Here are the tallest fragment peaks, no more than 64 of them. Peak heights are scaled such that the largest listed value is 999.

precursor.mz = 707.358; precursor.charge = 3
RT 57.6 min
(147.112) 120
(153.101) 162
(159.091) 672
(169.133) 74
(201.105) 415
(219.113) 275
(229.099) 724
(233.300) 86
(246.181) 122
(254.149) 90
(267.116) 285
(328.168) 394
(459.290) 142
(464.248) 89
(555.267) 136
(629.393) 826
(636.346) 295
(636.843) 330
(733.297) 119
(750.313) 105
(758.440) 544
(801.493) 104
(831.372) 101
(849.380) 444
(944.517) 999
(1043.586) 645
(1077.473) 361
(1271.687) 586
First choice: YMN(+0.98)SGPVVPMVWEGLNVVK (prob. 85%); none of these (prob. 15%)
Modifications: deamidation on N3 | Calculated mass: 2119.0482 Da | Bonds covered: 9 of 18 | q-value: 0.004 | Protein: Nucleoside diphosphate kinase (NEZAVI_LOCUS5483, A0A9P0H2L0) | Position in protein: 67-85 | Protein's organism: Nezara viridula | Observed mass: 2119.052 Da | Residues whose order the peaks leave open: Y1-V7, P9-M10, G14-L15, N16-V17
Peak identities:
(147.112) 120 "y1"
(153.101) 162 "none"
(159.091) 672 "W immonium"
(169.133) 74 "none"
(201.105) 415 "internal PM-CO"
(219.113) 275 "none"
(229.099) 724 "internal PM"
(233.300) 86 "none"
(246.181) 122 "y2"
(254.149) 90 "internal GPV"
(267.116) 285 "a2"
(328.168) 394 "internal VPM"
(459.290) 142 "y4"
(464.248) 89 "y8-NH3^2"
(555.267) 136 "none"
(629.393) 826 "y6"
(636.346) 295 "y11^2"
(636.843) 330 "y11^2 isotope"
(733.297) 119 "none"
(750.313) 105 "b7"
(758.440) 544 "y7"
(801.493) 104 "none"
(831.372) 101 "b8-H2O"
(849.380) 444 "b8"
(944.517) 999 "y8"
(1043.586) 645 "y9"
(1077.473) 361 "b10"
(1271.687) 586 "y11"

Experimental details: In terms of species, the sample is from Nezara viridula. Recorded for this sample: material: salivary glands; sex and stage: mature female; extract: soluble protein extract, trypsin digest. Digestion of the proteins employed trypsin. Which instrument? Q Exactive Plus.